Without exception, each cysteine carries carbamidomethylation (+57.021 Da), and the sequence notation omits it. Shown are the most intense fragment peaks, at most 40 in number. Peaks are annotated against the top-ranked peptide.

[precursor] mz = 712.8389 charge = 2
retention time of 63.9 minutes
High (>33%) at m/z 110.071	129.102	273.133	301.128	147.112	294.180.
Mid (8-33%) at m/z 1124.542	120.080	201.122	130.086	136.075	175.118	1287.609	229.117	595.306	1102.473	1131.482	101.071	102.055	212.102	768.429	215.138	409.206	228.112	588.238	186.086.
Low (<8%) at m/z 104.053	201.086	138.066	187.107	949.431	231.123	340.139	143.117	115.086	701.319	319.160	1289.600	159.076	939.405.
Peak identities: 147.112 = y1 +K; 294.180 = y2 +F; 409.206 = y3 +D; 595.306 = y5 +SV; 1124.542 = y10; 1287.609 = y11 +Y; 301.128 = b2 +HY; 588.238 = b5 +SAE; 701.319 = b6 +L; 1131.482 = b10; 129.102 = y1-H2O; 130.086 = y1-NH3; 273.133 = a2; 159.076 = internal SA; 187.107 = internal SV; 201.086 = internal AE; 102.055 = Imm-E; 110.071 = Imm-H; 120.080 = Imm-F; 136.075 = Imm-Y
Putative peptide: HYSAELESVDFK
Estimated confidence: near certain
Competing matches: nothing close
Chemical formula: C64H93N15O22; Calculated mass: 1423.6620 Da; Bond coverage: 8 of 11; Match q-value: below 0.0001; Protein's organism: Sparus aurata

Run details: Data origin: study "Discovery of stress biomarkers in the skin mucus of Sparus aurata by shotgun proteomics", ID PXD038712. The origin of the sample is Sparus aurata. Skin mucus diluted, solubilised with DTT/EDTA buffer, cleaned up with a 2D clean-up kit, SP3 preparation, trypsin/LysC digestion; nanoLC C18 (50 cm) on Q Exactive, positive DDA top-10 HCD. Sample details: material: skin mucus; treatment: hypoxia. The sample was digested using trypsin. Which instrument? Q Exactive.